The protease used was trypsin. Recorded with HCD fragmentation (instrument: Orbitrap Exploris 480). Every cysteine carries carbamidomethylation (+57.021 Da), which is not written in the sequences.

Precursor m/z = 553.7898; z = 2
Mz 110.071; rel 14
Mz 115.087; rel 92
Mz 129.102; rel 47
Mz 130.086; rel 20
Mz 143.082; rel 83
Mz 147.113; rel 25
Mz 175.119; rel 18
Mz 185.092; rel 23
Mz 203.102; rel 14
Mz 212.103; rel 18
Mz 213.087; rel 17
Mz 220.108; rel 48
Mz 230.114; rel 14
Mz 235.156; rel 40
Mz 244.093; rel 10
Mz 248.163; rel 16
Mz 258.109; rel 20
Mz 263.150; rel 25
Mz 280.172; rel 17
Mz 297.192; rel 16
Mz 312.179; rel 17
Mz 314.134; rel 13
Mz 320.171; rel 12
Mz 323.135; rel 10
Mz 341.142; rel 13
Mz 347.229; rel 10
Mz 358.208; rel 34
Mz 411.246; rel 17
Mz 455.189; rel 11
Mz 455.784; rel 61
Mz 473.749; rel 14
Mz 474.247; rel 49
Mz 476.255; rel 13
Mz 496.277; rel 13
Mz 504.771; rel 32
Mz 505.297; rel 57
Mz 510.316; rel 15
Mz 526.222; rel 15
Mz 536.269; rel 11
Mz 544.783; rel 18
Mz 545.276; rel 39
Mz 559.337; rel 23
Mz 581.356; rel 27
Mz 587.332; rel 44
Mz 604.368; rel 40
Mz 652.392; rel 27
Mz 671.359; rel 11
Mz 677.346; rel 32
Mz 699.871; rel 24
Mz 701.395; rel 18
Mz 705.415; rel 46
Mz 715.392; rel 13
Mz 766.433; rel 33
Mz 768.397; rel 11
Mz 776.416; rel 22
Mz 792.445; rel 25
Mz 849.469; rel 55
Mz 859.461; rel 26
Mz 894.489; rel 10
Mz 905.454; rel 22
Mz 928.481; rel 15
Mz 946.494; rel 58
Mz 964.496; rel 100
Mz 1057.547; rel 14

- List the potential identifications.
  1) AADGSTVGTVTK (confidence 0.99)

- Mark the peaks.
  964.50  y10
115.09  a2
143.08  b2
946.49  y10-H2O
505.30  y5
849.47  y9
129.10  y1-H2O
705.42  y7
604.37  y6
545.28  p-NH3++
792.45  y8
147.11  y1
130.09  y1-NH3
258.11  b3
544.78  p-H2O++
248.16  y2
473.75  y10-H2O++
230.11  a3
244.09  int. ADG
347.23  y3